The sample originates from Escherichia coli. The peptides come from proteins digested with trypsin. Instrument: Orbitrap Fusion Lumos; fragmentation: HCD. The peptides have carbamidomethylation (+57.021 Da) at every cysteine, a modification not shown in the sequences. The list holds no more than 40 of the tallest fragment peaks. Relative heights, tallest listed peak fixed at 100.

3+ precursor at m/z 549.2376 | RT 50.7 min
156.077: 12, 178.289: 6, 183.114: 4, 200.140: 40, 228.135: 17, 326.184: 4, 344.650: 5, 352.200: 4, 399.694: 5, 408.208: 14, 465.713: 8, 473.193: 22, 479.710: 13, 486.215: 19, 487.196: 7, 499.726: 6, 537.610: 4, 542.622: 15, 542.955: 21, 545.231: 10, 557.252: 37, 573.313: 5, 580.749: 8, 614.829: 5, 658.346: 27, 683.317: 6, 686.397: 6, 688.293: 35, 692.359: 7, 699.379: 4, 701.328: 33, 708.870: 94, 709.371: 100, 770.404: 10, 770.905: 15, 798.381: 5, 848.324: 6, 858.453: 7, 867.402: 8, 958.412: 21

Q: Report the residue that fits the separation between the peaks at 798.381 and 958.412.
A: Gap of 160.031 observed, consistent with residue mass 160.031 for cysteine (C) with carbamidomethylation.

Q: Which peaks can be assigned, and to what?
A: 156.077 is y1, 326.184 is y3, 486.215 is y4, 557.252 is y5, 688.293 is y6, 344.650 is y6 2+, 848.324 is y7, 473.193 is y8 2+, 352.200 is b3, 701.328 is b6, 798.381 is b7, 399.694 is b7 2+, 958.412 is b8, 479.710 is b8 2+, 545.231 is b9 2+, 580.749 is b10 2+, 683.317 is b6-H2O, 487.196 is internal HSFD

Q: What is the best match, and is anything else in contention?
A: TIHSFDPCMACAVH (0.99)

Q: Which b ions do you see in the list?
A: b3, b6, b7, b8, b9 and b10.